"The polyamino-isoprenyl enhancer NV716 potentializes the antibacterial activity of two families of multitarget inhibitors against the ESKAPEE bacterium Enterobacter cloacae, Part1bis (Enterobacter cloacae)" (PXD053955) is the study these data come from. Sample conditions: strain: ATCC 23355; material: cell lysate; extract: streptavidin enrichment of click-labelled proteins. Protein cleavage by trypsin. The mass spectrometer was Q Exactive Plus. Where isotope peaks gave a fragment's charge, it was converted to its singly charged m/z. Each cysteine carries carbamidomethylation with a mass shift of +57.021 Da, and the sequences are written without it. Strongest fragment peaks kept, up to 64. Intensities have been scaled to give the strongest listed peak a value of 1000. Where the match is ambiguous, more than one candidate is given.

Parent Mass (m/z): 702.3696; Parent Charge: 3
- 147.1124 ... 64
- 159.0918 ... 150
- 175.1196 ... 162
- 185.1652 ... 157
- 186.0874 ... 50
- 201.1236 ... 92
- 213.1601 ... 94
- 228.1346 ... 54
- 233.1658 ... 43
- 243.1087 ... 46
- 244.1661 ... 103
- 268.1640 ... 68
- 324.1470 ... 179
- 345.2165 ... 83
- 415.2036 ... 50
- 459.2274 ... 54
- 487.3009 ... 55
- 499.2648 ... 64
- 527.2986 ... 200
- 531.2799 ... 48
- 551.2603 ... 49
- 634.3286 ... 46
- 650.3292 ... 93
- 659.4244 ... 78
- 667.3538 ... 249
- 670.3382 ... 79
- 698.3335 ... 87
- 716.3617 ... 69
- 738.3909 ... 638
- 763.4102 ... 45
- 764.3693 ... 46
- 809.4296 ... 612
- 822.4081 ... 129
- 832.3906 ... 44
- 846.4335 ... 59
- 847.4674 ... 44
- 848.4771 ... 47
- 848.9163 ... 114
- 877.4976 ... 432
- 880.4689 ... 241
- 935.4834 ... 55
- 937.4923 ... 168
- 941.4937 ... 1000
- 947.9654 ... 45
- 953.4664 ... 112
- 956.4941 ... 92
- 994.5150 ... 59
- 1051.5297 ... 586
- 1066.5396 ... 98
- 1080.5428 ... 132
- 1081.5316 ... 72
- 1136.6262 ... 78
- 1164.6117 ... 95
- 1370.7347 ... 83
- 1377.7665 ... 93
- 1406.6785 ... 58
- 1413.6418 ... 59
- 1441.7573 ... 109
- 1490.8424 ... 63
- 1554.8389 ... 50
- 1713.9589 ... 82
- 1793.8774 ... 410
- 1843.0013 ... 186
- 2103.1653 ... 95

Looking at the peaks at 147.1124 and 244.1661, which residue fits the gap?
Peak-to-peak difference 97.0537; matches proline (P), residue mass 97.0528.

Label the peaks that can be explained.
y1	147.1124
y2	244.1661
y4	527.2986
y8	941.4937
b5	499.2648
b7	667.3538
b8	738.3909
b9	809.4296
b10	880.4689
b11	937.4923
b12	994.5150
b13	1051.5297
b14	1164.6117
y8-CH4SO	877.4976
b7-NH3	650.3292
a14	1136.6262
internal-AGG	186.0874
internal-GGI	228.1346
internal-AGGG	243.1087
internal-GIP	268.1640
internal-IPGM[+15.9949]	415.2036
internal-PGM[+15.9949]LPW	698.3335
Imm-W	159.0918

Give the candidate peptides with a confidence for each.
1. RAEAAPAAAAGGGIPGM[+15.9949]LPWPK	almost certain

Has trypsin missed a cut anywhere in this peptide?
1, C-terminal to R1.